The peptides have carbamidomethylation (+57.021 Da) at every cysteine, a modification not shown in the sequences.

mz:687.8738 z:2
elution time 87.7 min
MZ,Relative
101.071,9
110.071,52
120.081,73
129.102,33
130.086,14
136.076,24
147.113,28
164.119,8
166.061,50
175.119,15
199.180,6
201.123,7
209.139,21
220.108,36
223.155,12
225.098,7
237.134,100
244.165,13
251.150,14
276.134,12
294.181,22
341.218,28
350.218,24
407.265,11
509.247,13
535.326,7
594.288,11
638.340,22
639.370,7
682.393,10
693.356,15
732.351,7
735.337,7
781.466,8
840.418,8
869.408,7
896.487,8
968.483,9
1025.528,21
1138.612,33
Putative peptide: VHLEDVFQLFK
Chance of being right: 0.99
Lower-ranked matches: none close
Chemical formula: C66H99N15O17 | Explained intensity: 71% | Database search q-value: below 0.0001 | Taxon: Homo sapiens | Observed mass: 1373.733 Da
Marked peaks:
101.071: Imm-Q
110.071: Imm-H
120.081: Imm-F
129.102: y1-H2O
130.086: y1-NH3
147.113: y1
209.139: a2
223.155: int(HL-CO)
237.134: b2
251.150: int(HL)
276.134: int(FQ)
294.181: y2
350.218: b3
407.265: y3
535.326: y4
594.288: b5
638.340: y10^2+
682.393: y5
693.356: b6
781.466: y6
840.418: b7
896.487: y7
968.483: b8
1025.528: y8
1138.612: y9

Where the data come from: Taxon: Homo sapiens. Experimental condition: strain: VCaP; material: prostate cancer cell line. The sample was digested using trypsin. Note that the data were acquired on Q Exactive Plus with HCD fragmentation.